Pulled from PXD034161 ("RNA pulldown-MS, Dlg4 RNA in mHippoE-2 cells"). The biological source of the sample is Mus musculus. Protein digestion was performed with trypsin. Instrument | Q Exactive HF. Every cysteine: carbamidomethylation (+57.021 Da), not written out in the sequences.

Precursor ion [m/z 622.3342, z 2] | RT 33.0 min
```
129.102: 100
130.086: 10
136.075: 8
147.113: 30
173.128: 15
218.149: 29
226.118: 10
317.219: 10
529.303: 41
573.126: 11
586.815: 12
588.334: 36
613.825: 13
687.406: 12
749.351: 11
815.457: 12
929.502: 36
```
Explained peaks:
129.102: y1-H2O
529.303: y10++
588.334: y6
929.502: y9
147.113: y1
218.149: y2
613.825: precursor-NH3++
815.457: y8
687.406: y7
586.815: y11++
317.219: y3
130.086: y1-NH3
Proposed sequence: ADKNQVAAEVAK - almost certain
Mods: none | Precursor error: -2.4 ppm | Matched intensity: 86% | Backbone bonds with an ion: 9 of 11 | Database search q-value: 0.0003 | Protein's organism: Mus musculus | Order not shown by the fragments: A7-E9